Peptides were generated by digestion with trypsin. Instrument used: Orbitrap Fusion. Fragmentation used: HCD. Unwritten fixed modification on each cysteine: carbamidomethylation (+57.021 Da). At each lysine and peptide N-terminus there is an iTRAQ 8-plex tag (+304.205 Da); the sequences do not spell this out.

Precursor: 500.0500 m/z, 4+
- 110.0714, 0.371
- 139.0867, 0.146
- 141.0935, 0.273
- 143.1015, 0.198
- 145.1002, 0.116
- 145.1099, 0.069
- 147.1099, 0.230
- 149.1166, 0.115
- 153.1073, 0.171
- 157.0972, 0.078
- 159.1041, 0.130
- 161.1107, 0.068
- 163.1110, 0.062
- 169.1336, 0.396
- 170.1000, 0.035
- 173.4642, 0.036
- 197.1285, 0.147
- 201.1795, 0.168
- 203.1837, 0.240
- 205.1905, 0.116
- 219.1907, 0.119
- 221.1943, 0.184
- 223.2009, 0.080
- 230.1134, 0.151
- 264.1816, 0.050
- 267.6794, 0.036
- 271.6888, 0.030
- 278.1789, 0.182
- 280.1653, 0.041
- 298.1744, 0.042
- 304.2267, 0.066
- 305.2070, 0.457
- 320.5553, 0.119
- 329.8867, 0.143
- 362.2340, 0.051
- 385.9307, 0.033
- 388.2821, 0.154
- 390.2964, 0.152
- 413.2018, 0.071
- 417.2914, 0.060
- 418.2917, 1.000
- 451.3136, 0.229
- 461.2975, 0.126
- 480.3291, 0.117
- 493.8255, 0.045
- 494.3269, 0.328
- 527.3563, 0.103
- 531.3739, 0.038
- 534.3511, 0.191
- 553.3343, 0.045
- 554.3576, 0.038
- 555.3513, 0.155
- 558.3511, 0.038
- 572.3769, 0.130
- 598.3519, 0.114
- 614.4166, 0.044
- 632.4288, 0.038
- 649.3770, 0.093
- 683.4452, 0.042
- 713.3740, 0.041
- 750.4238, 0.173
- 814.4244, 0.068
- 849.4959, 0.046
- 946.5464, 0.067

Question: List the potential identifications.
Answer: LHKPVTDM[Oxidation]K
Conf.: 0.99

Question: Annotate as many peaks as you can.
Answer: 418.2917 b(1)+; 305.2070 cleaved tag; 110.0714 imm H; 494.3269 b(3)++; 451.3136 y(1)+; 534.3511 y(2)-CH4SO+; 278.1789 b(2)++; 750.4238 y(4)-CH4SO+; 555.3513 b(2)+; 390.2964 a(1)+; 329.8867 b(3)+++; 598.3519 y(2)+; 527.3563 a(2)+; 649.3770 y(3)-CH4SO+; 413.2018 int(PVTD); 814.4244 y(4)+; 946.5464 y(6)-CH4SO+; 362.2340 b(4)+++; 849.4959 y(5)-CH4SO+; 298.1744 int(PVT); 280.1653 int(PVT-H2O); 713.3740 y(3)+

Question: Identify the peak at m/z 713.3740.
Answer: m/z 713.3740 = y(3)+; the last 3 residues (DMK), charge 1+.